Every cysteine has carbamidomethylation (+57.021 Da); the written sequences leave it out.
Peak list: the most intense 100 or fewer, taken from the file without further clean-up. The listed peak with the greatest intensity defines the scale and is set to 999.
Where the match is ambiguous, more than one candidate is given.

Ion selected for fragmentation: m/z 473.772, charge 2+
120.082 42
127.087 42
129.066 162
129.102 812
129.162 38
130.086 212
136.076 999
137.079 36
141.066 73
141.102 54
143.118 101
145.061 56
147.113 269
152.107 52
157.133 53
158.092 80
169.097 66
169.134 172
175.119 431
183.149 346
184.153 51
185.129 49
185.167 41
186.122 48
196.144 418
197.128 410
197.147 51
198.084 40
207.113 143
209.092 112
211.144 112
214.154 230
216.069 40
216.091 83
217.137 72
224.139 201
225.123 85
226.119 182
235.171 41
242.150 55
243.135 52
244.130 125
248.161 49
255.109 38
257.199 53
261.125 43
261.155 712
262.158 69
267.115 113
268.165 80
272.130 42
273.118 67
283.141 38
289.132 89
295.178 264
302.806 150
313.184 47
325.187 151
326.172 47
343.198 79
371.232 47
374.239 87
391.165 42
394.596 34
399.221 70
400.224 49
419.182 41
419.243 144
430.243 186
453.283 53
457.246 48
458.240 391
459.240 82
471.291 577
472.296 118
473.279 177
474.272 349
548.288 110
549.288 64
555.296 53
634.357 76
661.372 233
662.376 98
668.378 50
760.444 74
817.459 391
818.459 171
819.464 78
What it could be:
1. QLAYPINK, secure
Mods: none | Formula: C44H71N11O12 | Theoretical neutral mass: 945.5284 Da | Backbone bonds with an ion: 6 of 7 | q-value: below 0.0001 | From protein: Small ribosomal subunit protein bS6 (rpsF, B4F275) | Residues: 46-53 | Protein's organism: Proteus mirabilis | Order not shown by the fragments: Q1-L2
Interpreted peaks:
- imm(Y), 136.076
- y1-H2O, 129.102
- y2, 261.155
- y4, 471.291
- b4-H2O, 458.240
- y1, 147.113
- b3-H2O, 295.178
- a2, 214.154
- y1-NH3, 130.086
- b2-H2O, 224.139
- internal-PIN, 325.187
- y2-NH3, 244.130
- y4 iso1, 472.296
- y3, 374.239
- b2-NH3, 225.123
- b4-H2O iso1, 459.240
- y5, 634.357
- y2 iso1, 262.158
- b2, 242.150
- b5-H2O, 555.296
- y4-H2O, 453.283
- b6-H2O, 668.378
- b3, 313.184
- imm(Y) iso1, 137.079

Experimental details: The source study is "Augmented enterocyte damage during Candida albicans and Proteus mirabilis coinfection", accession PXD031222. The study covers Candida albicans and Proteus mirabilis HI4320. The sample: strain: HI4320; medium: KBM cell culture medium; treatment: none (unconditioned medium); time: 5 h. Digested with trypsin. The instrument in this experiment was Q Exactive HF.